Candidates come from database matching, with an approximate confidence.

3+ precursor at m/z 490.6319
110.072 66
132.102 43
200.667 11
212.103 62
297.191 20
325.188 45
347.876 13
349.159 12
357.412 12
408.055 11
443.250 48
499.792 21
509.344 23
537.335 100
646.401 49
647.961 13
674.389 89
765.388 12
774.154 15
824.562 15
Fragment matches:
mz,ion
537.34,b3
674.39,b4
110.07,imm(H)
212.10,int(PN)
646.40,a4
443.25,b6^2+
325.19,int(PNI)
132.10,y1
509.34,a3
499.79,b7^2+
349.16,int(HPN)
Shortlist:
1. (+229.16)-LGHHPNIINLL (high)
Modified residues: a TMT 6/10/11-plex tag on the N-terminus
Theoretical neutral mass: 1468.8717 Da
Precursor error: +1.5 ppm
Observed mass: 1468.874 Da
Cleavage: one end was not made by the enzyme
Residues whose order the peaks leave open: L1-H3, P5-N6, I8-L10

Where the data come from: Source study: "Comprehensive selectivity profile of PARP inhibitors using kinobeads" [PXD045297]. Organism: Homo sapiens. Conditions of this sample: material: lysate mix of HEK293, K-562, HepG2 cells and placenta; method: kinobeads pull-down, TMT labelled. Peptides were generated by digestion with trypsin.